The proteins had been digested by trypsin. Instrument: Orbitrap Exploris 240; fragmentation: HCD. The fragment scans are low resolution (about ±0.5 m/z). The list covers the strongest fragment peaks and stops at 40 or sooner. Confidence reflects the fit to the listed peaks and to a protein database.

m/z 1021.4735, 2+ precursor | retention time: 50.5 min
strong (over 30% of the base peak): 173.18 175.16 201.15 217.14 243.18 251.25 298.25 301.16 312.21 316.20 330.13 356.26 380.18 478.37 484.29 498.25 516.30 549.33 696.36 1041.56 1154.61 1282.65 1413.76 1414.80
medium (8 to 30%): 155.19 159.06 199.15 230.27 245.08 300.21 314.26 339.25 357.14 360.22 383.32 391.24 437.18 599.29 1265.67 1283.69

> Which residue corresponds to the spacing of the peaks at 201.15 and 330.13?
The separation is 128.98, consistent with glutamate (E) at residue mass 129.04.

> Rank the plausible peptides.
  SLEADLMQLTEDFASSER (near certain)

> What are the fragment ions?
a2: 173.18
y1: 175.16
b2: 201.15
b3-18: 312.21
b3: 330.13
b4-18: 383.32
y3: 391.24
y4: 478.37
b5-18: 498.25
b5: 516.30
y5: 549.33
y6: 696.36
y9: 1041.56
y10: 1154.61
y11-17: 1265.67
y11: 1282.65
y11 isotope: 1283.69
y12: 1413.76
y12 isotope: 1414.80